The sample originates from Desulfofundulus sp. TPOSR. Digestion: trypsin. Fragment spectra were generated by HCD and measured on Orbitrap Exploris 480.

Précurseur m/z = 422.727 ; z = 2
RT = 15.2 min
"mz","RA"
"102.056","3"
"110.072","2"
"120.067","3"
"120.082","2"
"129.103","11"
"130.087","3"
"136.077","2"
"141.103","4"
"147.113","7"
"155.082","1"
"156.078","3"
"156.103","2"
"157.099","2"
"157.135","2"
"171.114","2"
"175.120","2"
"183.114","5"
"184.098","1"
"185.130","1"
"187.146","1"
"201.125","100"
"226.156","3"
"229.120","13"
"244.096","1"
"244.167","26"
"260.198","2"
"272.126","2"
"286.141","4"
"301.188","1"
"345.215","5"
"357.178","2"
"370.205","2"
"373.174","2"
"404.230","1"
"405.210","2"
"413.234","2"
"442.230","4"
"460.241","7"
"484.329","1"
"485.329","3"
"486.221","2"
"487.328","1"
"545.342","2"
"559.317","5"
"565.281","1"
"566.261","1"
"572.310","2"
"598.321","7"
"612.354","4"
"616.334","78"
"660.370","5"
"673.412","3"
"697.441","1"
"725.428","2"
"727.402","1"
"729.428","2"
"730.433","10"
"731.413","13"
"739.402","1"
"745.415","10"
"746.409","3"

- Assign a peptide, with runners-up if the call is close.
  DLGVDTPK (very strong, 99%)

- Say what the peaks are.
  y1 = 147.113; y2 = 244.167; y3 = 345.215; y4 = 460.241; y5 = 559.317; y6 = 616.334; b2 = 229.120; b3 = 286.141; y1-H2O = 129.103; y1-NH3 = 130.087; y2-H2O = 226.156; y4-H2O = 442.230; y6-H2O = 598.321; a2 = 201.125; int GV = 157.099; int LG = 171.114; int GVD = 272.126; int GVDT = 373.174

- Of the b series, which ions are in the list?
  b2 and b3.